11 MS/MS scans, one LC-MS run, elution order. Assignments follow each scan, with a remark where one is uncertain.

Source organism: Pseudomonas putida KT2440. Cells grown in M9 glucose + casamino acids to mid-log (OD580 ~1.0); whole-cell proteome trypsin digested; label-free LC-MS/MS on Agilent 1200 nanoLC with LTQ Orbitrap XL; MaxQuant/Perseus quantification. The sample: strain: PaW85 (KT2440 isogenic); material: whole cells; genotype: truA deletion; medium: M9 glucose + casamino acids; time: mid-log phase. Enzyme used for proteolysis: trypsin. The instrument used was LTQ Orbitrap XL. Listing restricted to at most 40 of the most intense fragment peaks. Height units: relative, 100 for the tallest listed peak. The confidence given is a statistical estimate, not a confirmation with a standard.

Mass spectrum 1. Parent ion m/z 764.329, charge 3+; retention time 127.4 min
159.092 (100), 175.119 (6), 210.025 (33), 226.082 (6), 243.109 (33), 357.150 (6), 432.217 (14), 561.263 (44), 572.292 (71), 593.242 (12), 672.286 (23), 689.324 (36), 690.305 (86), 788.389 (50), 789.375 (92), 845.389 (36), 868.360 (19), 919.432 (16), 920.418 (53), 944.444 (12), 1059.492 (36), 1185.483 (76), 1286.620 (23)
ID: MGEVHDGAATTDWMVQ[+0.9840]EQER, 0.60 / MGEVHDGAATTDWMVQEQER at M+1, 0.25
Fragment ions, assuming the first:
y1	175.119
y3	432.217
y4	561.263
y5	690.305
y6	789.375
y7	920.418
b9	868.360
b12	1185.483
b12++	593.242
W immonium	159.092

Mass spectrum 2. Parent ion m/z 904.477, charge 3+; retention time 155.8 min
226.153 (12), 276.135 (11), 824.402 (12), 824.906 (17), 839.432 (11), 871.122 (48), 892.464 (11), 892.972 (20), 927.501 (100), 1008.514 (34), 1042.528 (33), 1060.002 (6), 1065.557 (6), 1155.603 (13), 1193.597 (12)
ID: VPKEQLGISTTTYHLDPEYLHIR at M+1, 0.60
Fragment ions:
y7	927.501
y8	1042.528
y9	1155.603
y17++	1008.514
y20++	1193.597
y22+++	871.122
b16++	892.464
internal-PK	226.153
b16++ 13C	892.972

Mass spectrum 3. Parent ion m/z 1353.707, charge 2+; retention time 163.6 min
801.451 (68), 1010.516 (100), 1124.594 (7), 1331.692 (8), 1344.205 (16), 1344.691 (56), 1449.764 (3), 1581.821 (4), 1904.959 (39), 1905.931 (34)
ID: VTVSLADERWVPVEHADSNAGLLAR at M+1, 0.60
Fragment ions:
y8	801.451
y11	1124.594
y14	1449.764
y18++	1010.516
b14	1581.821
b17	1904.959
p-H2O++	1344.205
p-NH3++	1344.691

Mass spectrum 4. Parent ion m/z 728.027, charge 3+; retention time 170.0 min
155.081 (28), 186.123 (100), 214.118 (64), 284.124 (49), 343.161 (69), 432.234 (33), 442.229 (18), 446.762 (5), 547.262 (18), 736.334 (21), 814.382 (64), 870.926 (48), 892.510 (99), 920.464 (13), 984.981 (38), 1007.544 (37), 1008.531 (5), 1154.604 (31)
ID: NVEVIGVSIDSHFTHN[+0.9840]AWR, 0.90
Fragment ions:
y3	432.234
y4	547.262
y12++	736.334
y14++	814.382
y15++	870.926
y16++	920.464
y17++	984.981
b2	214.118
b3	343.161
b4	442.229
b10-H2O	1008.531
a2	186.123

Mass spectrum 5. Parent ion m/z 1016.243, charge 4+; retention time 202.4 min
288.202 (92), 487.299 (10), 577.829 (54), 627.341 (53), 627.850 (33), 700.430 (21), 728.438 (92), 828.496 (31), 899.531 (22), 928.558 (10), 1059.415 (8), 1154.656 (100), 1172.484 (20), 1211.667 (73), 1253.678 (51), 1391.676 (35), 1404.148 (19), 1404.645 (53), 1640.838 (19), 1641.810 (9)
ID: AGADSC[+57.0215]RPEDLPEQYGLHDGKYFLSPEQAQAILDLR at M+2, 0.60
Fragment ions:
y2	288.202
y6	700.430
y7	828.496
y8	899.531
y11	1253.678
y11++	627.341
b10	1059.415
b11	1172.484
b25++	1404.148
b25++ 13C	1404.645

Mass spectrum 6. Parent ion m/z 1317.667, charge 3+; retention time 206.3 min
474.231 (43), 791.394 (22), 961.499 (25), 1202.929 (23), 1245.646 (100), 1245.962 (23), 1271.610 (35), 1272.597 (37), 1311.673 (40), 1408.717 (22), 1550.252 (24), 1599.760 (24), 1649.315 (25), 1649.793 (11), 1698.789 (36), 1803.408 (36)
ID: TDKPIVVVGSMRPGTAMSADGMLNLYNAVAVASDKQSR at M+1, 0.35 / TDKPIVVVGSMRPGTAMSADGMLN[+0.9840]LYNAVAVASDKQSR, 0.15
Fragment ions, assuming the first:
y7	791.394
y9	961.499
y12	1245.646
y13	1408.717
y35++	1803.408

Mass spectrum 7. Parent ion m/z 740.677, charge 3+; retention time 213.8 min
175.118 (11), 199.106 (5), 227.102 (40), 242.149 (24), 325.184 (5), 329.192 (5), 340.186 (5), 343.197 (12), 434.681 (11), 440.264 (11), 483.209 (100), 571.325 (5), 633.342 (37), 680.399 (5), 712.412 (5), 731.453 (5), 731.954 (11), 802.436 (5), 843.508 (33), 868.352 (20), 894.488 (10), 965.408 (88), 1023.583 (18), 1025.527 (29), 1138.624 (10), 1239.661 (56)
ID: QFPEITDFYLPPEGC[+57.0215]SYR at M+1, 0.60
Fragment ions:
y1	175.118
y7	868.352
y7++	434.681
y8	965.408
y8++	483.209
internal-PE-CO	199.106
internal-PE	227.102
internal-PEI	340.186

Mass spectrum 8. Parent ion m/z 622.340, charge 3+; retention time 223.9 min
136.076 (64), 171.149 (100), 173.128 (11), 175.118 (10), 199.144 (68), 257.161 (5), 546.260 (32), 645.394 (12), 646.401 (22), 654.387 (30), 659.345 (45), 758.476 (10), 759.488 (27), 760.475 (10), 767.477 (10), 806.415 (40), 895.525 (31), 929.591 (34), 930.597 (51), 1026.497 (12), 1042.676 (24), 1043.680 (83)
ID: GRDVLLLAGYFLEQNR at M+1, 0.50 / GRDVLLIAGYFLEQNR at M+1, 0.50
Fragment ions, assuming the first:
y1	175.118
y4	546.260
y5	659.345
y6	806.415
y8	1026.497
b6	654.387
b7	767.477
b9	895.525
Y immonium	136.076

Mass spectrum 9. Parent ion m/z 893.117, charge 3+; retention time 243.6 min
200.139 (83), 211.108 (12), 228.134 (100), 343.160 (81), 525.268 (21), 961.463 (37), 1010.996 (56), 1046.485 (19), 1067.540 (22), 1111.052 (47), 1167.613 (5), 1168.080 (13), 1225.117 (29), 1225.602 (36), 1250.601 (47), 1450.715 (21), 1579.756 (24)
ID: NLDLSIVDQVETVTDEESKAMAIR at M+1, 0.85 / NLDLSIVDQVETVTDEEAKAM[+15.9949]AIR at M+1, 0.05
Fragment ions, assuming the first:
y11	1250.601
y13	1450.715
y14	1579.756
y17++	961.463
y18++	1010.996
y19++	1067.540
y20++	1111.052
y22++	1225.117
b2	228.134
b3	343.160
b2-NH3	211.108
b5-H2O	525.268
a2	200.139

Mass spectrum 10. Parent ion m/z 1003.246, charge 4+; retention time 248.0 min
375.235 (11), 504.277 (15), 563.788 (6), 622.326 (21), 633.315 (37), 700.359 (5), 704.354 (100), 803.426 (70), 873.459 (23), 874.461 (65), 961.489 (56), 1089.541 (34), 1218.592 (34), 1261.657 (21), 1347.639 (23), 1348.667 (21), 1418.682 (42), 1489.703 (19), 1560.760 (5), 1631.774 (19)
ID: KAGSSLESITSTVSSIQSMNQQIAAAAEQ[+0.9840]QSAVAEEISR at M+1, 0.85
Fragment ions:
y3	375.235
y4	504.277
y5	633.315
y6	704.354
y7	803.426
y8	874.461
y9	961.489
y10	1089.541
y11	1218.592
y12	1347.639
y13	1418.682
y14	1489.703
y15	1560.760
y16	1631.774
b9	873.459
b13	1261.657
b13-H2O++	622.326

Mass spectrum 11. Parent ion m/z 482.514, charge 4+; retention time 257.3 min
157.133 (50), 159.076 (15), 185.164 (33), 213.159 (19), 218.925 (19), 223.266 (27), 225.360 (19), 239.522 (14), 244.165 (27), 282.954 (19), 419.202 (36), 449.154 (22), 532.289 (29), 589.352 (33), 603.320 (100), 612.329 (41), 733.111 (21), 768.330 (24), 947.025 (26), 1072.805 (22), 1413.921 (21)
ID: RFDLAVLVDC[+57.0215]LEHLPK at M+2, 0.90
Fragment ions:
y2	244.165
y10++	612.329
b3	419.202
b4	532.289
b5	603.320